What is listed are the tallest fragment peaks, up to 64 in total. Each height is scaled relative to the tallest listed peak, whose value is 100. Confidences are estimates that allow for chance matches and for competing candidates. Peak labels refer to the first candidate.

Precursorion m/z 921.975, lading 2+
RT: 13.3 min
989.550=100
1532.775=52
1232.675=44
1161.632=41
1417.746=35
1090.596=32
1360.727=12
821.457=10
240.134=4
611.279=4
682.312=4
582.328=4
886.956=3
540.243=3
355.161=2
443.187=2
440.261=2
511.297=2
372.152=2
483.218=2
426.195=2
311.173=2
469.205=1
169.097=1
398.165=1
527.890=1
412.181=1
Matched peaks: y10 (1161.632) | b6 (611.279) | b7 +A (682.312) | b12 (1232.675)
Sequences that fit:
  YGLGYGAVVVRPDSAYR 60%
  something unlisted 40%
Neutral mass: 1841.935 Da

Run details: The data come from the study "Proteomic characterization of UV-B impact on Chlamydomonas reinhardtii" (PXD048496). Species sampled: Chlamydomonas reinhardtii. Experimental condition: material: cells, membrane-enriched pellet; treatment: UV-B; time: 16 h; medium: High Salt Medium. Proteolysis: trypsin. MS/MS acquired on Q Exactive HF.